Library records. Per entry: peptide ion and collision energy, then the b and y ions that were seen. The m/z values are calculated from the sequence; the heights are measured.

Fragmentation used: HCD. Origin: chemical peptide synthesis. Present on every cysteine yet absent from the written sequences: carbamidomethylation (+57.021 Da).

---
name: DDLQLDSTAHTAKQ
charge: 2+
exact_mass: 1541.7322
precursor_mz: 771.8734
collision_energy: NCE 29
masses: [147.076, 231.061, 275.171, 344.145, 346.208, 422.220, 447.256, 472.204, 479.733, 536.275, 584.315, 585.288, 600.304, 655.352, 656.846, 698.839, 700.315, 714.360, 756.400, 787.347, 843.432, 888.395, 958.459, 1071.543, 1096.491, 1197.538, 1199.601, 1268.575, 1312.686, 1396.670]
heights: [24, 32, 34, 75, 21, 2, 29, 59, 1, 6, 33, 24, 20, 18, 30, 3, 7, 7, 15, 3, 46, 2, 100, 97, 11, 7, 20, 10, 2, 5]
annotation: ["y1", "b2", "y2", "b3", "y3", "y8^2", "y4", "b4", "y9^2", "y10^2", "y5", "b5", "y11^2", "y6", "y12^2", "b13^2", "b6", "y13^2", "y7", "b7", "y8", "b8", "y9", "y10", "b10", "b11", "y11", "b12", "y12", "b13"]

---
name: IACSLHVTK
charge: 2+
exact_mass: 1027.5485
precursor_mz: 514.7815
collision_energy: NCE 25
masses: [147.113, 185.128, 248.160, 345.159, 347.229, 391.205, 422.721, 432.191, 441.729, 458.239, 484.288, 545.275, 597.372, 682.334, 684.404, 781.403, 844.435, 882.450, 915.472]
heights: [9, 43, 14, 14, 10, 1, 75, 3, 1, 62, 16, 2, 9, 9, 36, 12, 100, 9, 54]
annotation: ["y1", "b2", "y2", "b3", "y3", "b7^2", "y7^2", "b4", "b8^2", "y8^2", "y4", "b5", "y5", "b6", "y6", "b7", "y7", "b8", "y8"]

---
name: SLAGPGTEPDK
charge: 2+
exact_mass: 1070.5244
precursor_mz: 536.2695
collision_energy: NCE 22
masses: [147.113, 201.123, 272.160, 329.182, 359.193, 372.182, 400.693, 436.211, 483.256, 488.235, 492.753, 584.304, 589.283, 646.304, 713.346, 743.357, 800.378, 871.416, 925.426]
heights: [3, 67, 34, 28, 14, 22, 8, 48, 1, 6, 7, 1, 1, 4, 7, 63, 78, 100, 1]
annotation: ["y1", "b2", "b3", "b4", "y3", "y7^2", "y8^2", "y9^2", "b6", "y4", "y10^2", "b7", "y5", "y6", "b8", "y7", "y8", "y9", "b10"]